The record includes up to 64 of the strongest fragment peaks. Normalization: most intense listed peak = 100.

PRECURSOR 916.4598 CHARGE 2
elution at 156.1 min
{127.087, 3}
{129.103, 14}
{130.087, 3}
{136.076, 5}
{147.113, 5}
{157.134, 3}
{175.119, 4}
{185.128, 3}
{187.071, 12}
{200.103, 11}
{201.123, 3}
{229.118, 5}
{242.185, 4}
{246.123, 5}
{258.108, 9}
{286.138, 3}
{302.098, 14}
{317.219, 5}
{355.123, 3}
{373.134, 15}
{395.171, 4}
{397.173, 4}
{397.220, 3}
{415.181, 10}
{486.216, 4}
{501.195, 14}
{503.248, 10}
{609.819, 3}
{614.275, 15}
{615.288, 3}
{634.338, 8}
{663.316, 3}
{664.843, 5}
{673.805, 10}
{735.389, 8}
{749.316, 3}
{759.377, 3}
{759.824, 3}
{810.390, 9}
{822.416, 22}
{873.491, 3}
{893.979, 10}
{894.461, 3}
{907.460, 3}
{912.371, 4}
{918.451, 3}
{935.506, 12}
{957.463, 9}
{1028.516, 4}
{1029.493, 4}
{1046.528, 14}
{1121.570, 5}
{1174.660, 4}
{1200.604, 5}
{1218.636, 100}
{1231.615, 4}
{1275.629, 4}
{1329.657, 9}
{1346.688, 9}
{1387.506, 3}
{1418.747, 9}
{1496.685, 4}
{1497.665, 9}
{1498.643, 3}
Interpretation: IN(+0.98)GEAQPWLSTSTEGLK
Posterior probability: 99%
Could also be: nothing close
Modified residues: deamidation on N2
Chemical formula: C80H126N20O29
Calculated monoisotopic mass: 1830.9000 Da
Precursor mass error: +2.8 ppm
Order not fixed by the main ion series: I1-N2, S12-E14, G15-L16
Peak annotations: y1-H2O at 129.103 | y1-NH3 at 130.087 | y1 at 147.113 | internal-GE at 187.071 | internal-AQ at 200.103 | a2 at 201.123 | b2 at 229.118 | y2-H2O at 242.185 | internal-GEA at 258.108 | b3 at 286.138 | internal-N(+0.98)GE at 302.098 | y3 at 317.219 | internal-N(+0.98)GEA at 373.134 | b4-H2O at 397.173 | internal-PWL at 397.220 | b4 at 415.181 | b5 at 486.216 | y11++ at 609.819 | b6 at 614.275 | y6 at 634.338 | y12-H2O++ at 664.843 | y7 at 735.389 | y8 at 822.416 | parent-H2O++ at 907.460 | y9 at 935.506 | y10 at 1121.570 | y11-H2O at 1200.604 | y11 at 1218.636 | y12-NH3 at 1329.657 | y12 at 1346.688 | b14-H2O at 1497.665 | b14-NH3 at 1498.643

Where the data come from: Species: Homo sapiens. Sample conditions: strain: LoVo. The proteins had been digested by trypsin. Fragmentation technique: HCD.